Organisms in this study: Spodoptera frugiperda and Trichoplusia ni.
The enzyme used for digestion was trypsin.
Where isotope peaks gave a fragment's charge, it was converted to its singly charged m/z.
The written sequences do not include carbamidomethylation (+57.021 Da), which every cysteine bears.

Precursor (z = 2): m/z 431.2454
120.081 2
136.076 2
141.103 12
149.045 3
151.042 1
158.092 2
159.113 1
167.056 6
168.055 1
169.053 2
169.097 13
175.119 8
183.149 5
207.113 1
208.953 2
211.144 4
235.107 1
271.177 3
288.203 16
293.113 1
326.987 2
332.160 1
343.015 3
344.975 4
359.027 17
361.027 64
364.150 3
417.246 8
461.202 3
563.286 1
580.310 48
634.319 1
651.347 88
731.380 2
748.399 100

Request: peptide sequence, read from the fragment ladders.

The precursor, m/z 431.2454 with charge state 2+, has neutral mass 860.476 Da.

y-ion ladder, read starting at the C-terminus, from H2O plus a proton (19.018):
y1 175.119: +156.101 = R
y2 288.203: +113.084 = L/I
y3 417.246: +129.043 = E
y4 580.310: +163.064 = Y
y5 651.347: +71.037 = A
y6 748.399: +97.052 = P
Taking the last y ion from MH+ leaves 113.08 = L/I

Peptide matched to the spectrum: LPAYELR, computed mass 860.476 Da. The steps do not tell L from I, so the letters chosen there are not shown by the ladders.

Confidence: 99%
Marked peaks:
mz,ion
748.399,y6
651.347,y5
580.310,y4
288.203,y2
169.097,internal-PA
141.103,internal-PA-CO
175.119,y1
417.246,y3
183.149,a2
211.144,b2
271.177,y2-NH3
364.150,internal-AYE
461.202,internal-PAYE
136.076,immonium Y
731.380,y6-NH3
158.092,y1-NH3
332.160,internal-PAY
563.286,y4-NH3
293.113,internal-YE
634.319,y5-NH3
207.113,internal-AY-CO
235.107,internal-AY